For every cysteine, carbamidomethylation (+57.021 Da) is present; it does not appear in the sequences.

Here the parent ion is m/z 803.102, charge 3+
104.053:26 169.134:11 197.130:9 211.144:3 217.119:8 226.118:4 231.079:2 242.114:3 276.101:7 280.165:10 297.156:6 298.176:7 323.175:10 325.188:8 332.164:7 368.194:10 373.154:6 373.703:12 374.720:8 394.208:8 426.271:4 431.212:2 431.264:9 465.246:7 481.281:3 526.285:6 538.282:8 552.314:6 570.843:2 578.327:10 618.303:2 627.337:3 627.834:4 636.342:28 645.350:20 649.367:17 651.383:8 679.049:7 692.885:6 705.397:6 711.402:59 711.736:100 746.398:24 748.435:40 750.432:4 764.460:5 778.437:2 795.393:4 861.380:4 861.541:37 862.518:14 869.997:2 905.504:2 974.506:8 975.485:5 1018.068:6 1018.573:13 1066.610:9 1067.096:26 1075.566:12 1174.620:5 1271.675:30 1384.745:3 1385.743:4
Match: SGMPPGAAAIAVLPVTLDTPMNRK
Confidence in the match: very high
Monoisotopic mass: 2406.2763 Da; Protein match: Dihydropteridine reductase (QDPR, P09417); Protein positions: 169-192
Peak identities: 104.053 -> imm M, 226.118 -> int. PGA, 276.101 -> b3, 280.165 -> int. PVT-H2O, 297.156 -> int. PGAA, 298.176 -> int. PVT, 323.175 -> y5^2, 368.194 -> int. PGAAA, 373.154 -> b4, 373.703 -> y6^2, 394.208 -> int. PPGAA, 431.212 -> y7^2, 465.246 -> int. PPGAAA, 526.285 -> int. PVTLD, 538.282 -> y9^2, 627.337 -> y11-H2O^2, 627.834 -> y11-NH3^2, 636.342 -> y11^2, 645.350 -> y5, 692.885 -> y12^2, 711.402 -> y21^3, 711.736 -> y21^3 iso1, 746.398 -> y6, 869.997 -> y16^2, 905.504 -> y17^2, 974.506 -> y8, 1018.068 -> y20^2, 1018.573 -> y20^2 iso1, 1066.610 -> y21^2, 1075.566 -> y9, 1174.620 -> y10, 1271.675 -> y11, 1384.745 -> y12

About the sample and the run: The analysed material came from Homo sapiens. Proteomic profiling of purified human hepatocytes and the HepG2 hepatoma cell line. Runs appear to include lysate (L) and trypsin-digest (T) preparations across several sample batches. Conditions of this sample: method: Q Exactive, LC-MS/MS. Which fragmentation method? HCD.